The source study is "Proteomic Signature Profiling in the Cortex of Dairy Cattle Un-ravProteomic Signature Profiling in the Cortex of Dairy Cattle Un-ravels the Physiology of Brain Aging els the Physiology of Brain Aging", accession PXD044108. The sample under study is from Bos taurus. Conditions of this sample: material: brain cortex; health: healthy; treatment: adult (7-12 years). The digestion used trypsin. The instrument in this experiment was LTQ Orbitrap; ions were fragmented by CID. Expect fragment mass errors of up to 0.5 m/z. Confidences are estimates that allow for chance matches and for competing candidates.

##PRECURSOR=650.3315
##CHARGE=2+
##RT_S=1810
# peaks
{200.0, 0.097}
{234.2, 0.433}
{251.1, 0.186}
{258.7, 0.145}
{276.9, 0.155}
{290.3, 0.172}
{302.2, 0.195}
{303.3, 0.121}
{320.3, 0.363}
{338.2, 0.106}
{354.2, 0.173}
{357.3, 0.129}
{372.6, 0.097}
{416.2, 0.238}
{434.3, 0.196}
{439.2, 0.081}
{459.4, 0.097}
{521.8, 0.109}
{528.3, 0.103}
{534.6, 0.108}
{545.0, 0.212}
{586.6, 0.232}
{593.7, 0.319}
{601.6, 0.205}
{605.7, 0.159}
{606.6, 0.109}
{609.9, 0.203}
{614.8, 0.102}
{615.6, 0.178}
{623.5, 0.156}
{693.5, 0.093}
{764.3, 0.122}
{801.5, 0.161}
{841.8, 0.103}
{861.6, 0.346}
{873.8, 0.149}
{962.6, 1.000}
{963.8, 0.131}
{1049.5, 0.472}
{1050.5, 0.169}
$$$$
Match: LHSTPASPSSTSK [very strong]
Modified residues: none
Chemical formula: C54H90N16O21
Monoisotopic mass: 1298.6466 Da
Precursor error: +1.4 ppm
Share of listed intensity explained: 48%
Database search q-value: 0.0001
Source protein: Bassoon presynaptic cytomatrix protein (BSN, E1BMN9)
Precursor neutral mass: 1298.648 Da
Fragment matches: y(2) = 234.2; b(2) = 251.1; b(3)-18 = 320.3; b(3) = 338.2; b(4) = 439.2; y(12)^2 = 593.7; y(7) = 693.5; y(8) = 764.3; y(9) = 861.6; y(10) = 962.6; y(10) iso1 = 963.8; y(11) = 1049.5; y(11) iso1 = 1050.5